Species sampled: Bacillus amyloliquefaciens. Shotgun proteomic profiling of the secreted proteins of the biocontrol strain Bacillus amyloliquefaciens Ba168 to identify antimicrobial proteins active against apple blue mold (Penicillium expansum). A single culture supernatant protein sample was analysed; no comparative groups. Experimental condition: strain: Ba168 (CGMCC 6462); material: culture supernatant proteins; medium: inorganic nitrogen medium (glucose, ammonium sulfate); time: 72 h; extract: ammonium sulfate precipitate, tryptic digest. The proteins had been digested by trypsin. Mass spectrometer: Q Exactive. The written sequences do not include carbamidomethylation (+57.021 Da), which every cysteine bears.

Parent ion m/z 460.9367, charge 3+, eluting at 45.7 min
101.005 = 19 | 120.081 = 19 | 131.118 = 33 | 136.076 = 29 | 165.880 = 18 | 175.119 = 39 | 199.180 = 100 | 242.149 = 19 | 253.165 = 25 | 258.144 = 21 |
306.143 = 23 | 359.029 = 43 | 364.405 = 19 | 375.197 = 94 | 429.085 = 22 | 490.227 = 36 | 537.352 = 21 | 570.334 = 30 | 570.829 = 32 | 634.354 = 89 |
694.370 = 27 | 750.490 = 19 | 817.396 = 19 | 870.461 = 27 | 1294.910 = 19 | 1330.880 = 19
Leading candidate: IQLRPVAIDAER
Confidence: 0.99
Formula: C60H105N19O18 | Calculated monoisotopic mass: 1379.7885 Da | Intensity explained: 39% | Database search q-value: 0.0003 | Residues the ladder does not order: L3-R4, P5-I8, A10-E11
Peaks accounted for:
375.20,y3
634.35,y11++
175.12,y1
490.23,y4
570.33,y10++
870.46,y8
242.15,b2